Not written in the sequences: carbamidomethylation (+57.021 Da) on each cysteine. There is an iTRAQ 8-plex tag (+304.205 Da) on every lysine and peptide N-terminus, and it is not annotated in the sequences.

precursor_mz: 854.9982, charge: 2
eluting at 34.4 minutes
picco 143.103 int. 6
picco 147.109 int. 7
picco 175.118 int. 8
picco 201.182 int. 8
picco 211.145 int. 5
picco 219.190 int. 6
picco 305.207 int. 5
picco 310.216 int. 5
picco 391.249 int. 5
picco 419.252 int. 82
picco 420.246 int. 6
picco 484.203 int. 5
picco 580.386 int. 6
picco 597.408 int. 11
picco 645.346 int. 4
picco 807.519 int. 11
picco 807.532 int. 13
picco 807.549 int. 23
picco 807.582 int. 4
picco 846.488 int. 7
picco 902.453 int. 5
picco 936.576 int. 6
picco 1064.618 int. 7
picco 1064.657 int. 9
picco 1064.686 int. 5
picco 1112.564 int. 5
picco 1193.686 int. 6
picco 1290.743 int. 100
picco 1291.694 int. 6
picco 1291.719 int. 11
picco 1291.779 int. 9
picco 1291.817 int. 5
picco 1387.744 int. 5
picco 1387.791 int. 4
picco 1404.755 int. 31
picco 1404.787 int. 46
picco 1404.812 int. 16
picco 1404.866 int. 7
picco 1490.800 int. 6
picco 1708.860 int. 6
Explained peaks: 1290.743 is y11, 419.252 is b1, 1404.755 is b10-NH3, 807.549 is y7, 597.408 is y5, 1064.657 is y9, 175.118 is y1, 846.488 is precursor-NH3^2, 580.386 is y5-NH3, 936.576 is y8, 1193.686 is y10, 902.453 is b5, 484.203 is int. PEQE, 211.145 is int. PI, 645.346 is b3
Candidate: NPEQEPIPLVLR
Confidence in the match: 99%
Elemental formula: C70[13C]7H129N20[15N]O22
Calculated mass: 1707.9826 Da
Bonds covered: 7 of 11
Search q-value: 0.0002
Stretches of unproven order: P6-I7, P8-L11

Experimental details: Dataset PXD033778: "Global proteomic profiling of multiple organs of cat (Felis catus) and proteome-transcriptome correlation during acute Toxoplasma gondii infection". The sample was obtained from Felis catus. Experimental condition: time: 7 days post-infection. The proteins underwent trypsin digestion. Acquisition instrument: TripleTOF 5600.